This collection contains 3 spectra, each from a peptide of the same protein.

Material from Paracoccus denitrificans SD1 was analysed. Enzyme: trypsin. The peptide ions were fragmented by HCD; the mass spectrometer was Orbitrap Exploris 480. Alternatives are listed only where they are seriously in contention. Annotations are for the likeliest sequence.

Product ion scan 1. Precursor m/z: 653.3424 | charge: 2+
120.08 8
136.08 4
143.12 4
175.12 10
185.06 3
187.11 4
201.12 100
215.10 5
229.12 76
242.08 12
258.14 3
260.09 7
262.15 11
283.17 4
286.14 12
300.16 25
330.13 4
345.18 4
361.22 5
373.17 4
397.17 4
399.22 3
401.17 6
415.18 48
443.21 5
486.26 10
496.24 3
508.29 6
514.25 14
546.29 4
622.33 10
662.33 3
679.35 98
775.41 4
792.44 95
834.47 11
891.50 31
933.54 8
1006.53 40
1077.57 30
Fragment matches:
y1 +R	175.12
y2 +S	262.15
y3 +V	361.22
y4 +F	508.29
y5 +N	622.33
y6 +G	679.35
y7 +L	792.44
y8 +V	891.50
y9 +D	1006.53
y10 +A	1077.57
b2 +DL	229.12
b3 +A	300.16
b4 +D	415.18
b5 +V	514.25
y6-NH3	662.33
y7-NH3	775.41
b4-H2O	397.17
b5-H2O	496.24
a2	201.12
a5	486.26
int(VS)	187.11
int(DV)	215.10
int(ADV)	286.14
int(LADV)	399.22
imm. F	120.08
Ranked matches:
#1 DLADVLGNFVSR (confidence 99%)

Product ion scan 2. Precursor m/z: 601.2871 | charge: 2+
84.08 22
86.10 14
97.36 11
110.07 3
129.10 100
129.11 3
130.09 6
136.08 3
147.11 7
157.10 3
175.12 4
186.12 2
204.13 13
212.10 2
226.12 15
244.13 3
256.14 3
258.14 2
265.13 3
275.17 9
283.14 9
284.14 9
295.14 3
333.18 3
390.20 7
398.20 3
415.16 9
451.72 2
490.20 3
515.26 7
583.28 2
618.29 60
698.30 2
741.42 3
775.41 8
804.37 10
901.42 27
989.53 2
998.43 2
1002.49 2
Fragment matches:
y1 +K	147.11
y2 +G	204.13
y3 +E	333.18
y6 +PGM	618.29
y7 +W	804.37
y8 +P	901.42
y9²⁺ +K	515.26
b4	398.20
b9	998.43
y1-H2O	129.10
y1-NH3	130.09
y2-H2O	186.12
b3-H2O	283.14
int(PGME)	415.16
imm. K-NH3	84.08
Ranked matches:
#1 GDKPWPGMEGK (confidence 99%)

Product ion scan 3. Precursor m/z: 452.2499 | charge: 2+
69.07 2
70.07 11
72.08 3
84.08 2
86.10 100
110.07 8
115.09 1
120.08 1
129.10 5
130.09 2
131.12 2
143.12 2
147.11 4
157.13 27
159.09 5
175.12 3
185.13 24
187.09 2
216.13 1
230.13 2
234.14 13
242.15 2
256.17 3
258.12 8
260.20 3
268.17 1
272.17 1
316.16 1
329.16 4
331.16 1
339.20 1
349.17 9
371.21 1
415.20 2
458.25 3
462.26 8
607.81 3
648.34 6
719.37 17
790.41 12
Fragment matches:
y1 +K	147.11
y2 +S	234.14
y3 +D	349.17
y4 +I	462.26
y5 +W	648.34
y6 +A	719.37
y7 +A	790.41
b2 +IA	185.13
b3 +A	256.17
y1-H2O	129.10
y1-NH3	130.09
y2-H2O	216.13
y3-H2O	331.16
y5-NH3²⁺	316.16
a2	157.13
int(AW-CO)	230.13
int(AW)	258.12
int(AAW)	329.16
int(AWI)	371.21
int(WID)	415.20
imm. K-NH3	84.08
imm. L/I	86.10
imm. W	159.09
Ranked matches:
#1 IAAWIDSK (confidence 99%)

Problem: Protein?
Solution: Methionine--tRNA ligase (metG, A1B3P3).

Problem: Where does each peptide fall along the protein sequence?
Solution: IAAWIDSK (200-207), GDKPWPGMEGK (246-256), DLADVLGNFVSR (397-408).

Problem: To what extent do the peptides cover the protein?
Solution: 31 of 572 residues, which is 5%.